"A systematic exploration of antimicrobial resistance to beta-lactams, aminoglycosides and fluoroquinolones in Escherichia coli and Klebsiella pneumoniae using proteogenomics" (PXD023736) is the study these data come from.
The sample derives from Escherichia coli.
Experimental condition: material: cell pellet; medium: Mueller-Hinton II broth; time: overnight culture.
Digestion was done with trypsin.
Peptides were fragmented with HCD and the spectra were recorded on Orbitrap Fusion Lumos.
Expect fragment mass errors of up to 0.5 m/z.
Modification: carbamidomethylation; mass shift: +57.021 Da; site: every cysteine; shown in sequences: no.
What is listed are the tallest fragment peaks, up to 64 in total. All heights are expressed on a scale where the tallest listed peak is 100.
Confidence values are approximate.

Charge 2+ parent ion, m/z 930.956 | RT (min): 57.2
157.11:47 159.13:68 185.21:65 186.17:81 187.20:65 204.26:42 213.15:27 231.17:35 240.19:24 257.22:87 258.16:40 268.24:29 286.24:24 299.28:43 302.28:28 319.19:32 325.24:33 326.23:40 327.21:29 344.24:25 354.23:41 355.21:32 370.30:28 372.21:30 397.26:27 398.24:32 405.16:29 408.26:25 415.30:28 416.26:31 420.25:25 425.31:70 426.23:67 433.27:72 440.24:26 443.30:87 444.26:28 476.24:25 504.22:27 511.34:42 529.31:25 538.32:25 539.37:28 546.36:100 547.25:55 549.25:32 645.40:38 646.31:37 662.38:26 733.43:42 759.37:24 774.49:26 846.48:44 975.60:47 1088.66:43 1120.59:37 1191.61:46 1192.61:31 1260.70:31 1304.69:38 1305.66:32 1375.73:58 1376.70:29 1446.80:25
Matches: unknown
Measured neutral mass: 1859.897 Da